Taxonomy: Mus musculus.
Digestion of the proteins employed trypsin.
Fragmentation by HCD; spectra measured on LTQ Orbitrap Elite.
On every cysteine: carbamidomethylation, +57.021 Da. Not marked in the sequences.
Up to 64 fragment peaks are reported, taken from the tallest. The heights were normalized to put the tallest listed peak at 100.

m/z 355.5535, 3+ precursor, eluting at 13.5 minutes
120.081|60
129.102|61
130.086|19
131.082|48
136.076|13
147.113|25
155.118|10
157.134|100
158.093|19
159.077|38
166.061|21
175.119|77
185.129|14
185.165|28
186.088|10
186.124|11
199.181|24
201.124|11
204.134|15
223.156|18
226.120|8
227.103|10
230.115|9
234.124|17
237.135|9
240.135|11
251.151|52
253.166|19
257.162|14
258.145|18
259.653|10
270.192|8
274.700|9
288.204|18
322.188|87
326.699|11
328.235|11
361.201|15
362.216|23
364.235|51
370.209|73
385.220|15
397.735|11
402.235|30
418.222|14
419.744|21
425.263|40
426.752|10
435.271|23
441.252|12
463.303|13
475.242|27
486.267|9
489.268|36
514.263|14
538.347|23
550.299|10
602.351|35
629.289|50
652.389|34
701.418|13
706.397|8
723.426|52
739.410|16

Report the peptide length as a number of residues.
Residue count: 10.

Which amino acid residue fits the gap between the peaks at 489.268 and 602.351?
Here the gap is 113.083, a match for leucine or isoleucine (L/I) with its residue mass of 113.084.

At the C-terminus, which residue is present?
K (lysine).

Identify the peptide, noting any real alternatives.
- VLIHLSPTGK (high)

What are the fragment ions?
ion	m/z
y1 +K	147.113
y2 +G	204.134
y4 +PT	402.235
y5 +S	489.268
y6 +L	602.351
y7 +H	739.410
y7++	370.209
y8++ +I	426.752
b4	463.303
y1-H2O	129.102
y1-NH3	130.086
y2-H2O	186.124
y7-H2O++	361.201
a2	185.165
Another precursor seems to contribute: LRDEDLFR [z=3] - y1 175.119, b2 270.192, y2 322.188, b3 385.220, y3 435.271, b4 514.263, y4 550.299, b5 629.289